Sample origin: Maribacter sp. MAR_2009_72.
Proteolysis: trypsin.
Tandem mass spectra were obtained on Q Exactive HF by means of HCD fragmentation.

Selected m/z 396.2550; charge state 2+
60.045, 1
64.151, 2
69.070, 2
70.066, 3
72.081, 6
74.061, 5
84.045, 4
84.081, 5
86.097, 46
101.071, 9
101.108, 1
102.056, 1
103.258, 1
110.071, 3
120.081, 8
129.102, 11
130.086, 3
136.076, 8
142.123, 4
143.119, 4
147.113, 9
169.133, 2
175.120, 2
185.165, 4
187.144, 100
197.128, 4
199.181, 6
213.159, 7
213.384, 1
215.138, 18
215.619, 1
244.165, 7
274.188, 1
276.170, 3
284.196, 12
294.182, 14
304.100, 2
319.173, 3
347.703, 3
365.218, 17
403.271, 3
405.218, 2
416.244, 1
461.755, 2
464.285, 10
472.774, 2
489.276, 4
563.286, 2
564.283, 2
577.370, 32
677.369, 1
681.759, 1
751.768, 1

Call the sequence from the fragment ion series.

Neutral precursor mass: 790.495 Da, from m/z 396.2550 at charge 2+.

Starting from water plus a proton (19.018), the y series reads from the C-terminus:
y1 147.113: +128.095 = K
y2 294.182: +147.069 = F
y3 365.218: +71.036 = A
y4 464.285: +99.067 = V
y5 577.370: +113.085 = L/I
Last y ion to whole peptide (MH+): 214.13 = a gap that may be L/I + T (this step gives no order)

Partial sequence: [214.13 Da]LVAFK. L is written for L/I.

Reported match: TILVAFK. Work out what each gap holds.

214.13: TI, 214.132 by calculation
The whole peptide comes to 790.495 Da, against 790.495 measured.

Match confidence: secure, 99%
Fragment assignments:
147.11 → y1
294.18 → y2
365.22 → y3
464.29 → y4
577.37 → y5
215.14 → b2
129.10 → y1-H2O
130.09 → y1-NH3
276.17 → y2-H2O
197.13 → b2-H2O
74.06 → a1
187.14 → a2
185.17 → internal LV-CO
213.16 → internal LV
284.20 → internal LVA
72.08 → immonium V
84.08 → immonium K-NH3
86.10 → immonium L/I
101.11 → immonium K
120.08 → immonium F